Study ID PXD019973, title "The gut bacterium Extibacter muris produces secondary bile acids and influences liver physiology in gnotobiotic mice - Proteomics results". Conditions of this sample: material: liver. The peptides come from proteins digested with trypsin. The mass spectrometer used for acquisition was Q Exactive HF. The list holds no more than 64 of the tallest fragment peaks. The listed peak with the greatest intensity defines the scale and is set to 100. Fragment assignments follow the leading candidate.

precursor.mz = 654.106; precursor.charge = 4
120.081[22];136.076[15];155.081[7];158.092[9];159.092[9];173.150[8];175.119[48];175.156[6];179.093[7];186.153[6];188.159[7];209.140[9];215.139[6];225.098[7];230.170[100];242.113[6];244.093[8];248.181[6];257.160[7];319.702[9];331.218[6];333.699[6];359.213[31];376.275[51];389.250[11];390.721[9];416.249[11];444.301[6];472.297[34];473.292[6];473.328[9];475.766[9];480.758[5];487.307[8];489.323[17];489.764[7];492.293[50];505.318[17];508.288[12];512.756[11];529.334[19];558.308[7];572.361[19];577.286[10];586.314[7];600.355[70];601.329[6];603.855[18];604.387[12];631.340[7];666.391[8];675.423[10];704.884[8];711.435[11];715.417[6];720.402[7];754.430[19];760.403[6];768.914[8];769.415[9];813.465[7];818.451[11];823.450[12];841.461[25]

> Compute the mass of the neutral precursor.
With 1.00728 as the proton mass, (m/z − 1.00728) × 4 = 2612.395 Da.

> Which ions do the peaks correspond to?
* 175.119 = y1 +R
* 492.293 = y4 +AFV
* 720.402 = y6 +ID
* 603.855 = y8^2 +K(tmt)E
* 704.884 = y10^2 +SD
* 768.914 = y11^2 +Q
* 818.451 = y12^2 +V
* 359.213 = b1 +(tmt)-E
* 472.297 = b2 +L
* 600.355 = b3 +Q
* 754.430 = b5 +PG
* 841.461 = b6 +S
* 489.764 = b7^2 +H
* 158.092 = y1-17
* 257.160 = y2-17
* 760.403 = y11-17^2
* 823.450 = b6-18
* 480.758 = b7-18^2
* 331.218 = a1
* 444.301 = a2
* 572.361 = a3
* 813.465 = a6
* 155.081 = internal PG
* 225.098 = internal SH
* 242.113 = internal PGS
* 473.292 = internal DK(tmt)
* 487.307 = internal K(tmt)E
* 715.417 = internal DK(tmt)EI
* 120.081 = immonium F
* 230.170 = intact tag
* 769.415 = y11^2 M+1

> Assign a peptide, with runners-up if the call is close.
(tmt)-ELQPGSHVQSDK(tmt)EIDAFVR (confident)

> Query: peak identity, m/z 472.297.
At m/z 472.297: b2, corresponding to the first 2 residues (EL), charge 1+.

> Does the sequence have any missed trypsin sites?
Yes: after K12 (1 in all).

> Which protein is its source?
Choline dehydrogenase, mitochondrial (Chdh, Q8BJ64), residues 487 to 505.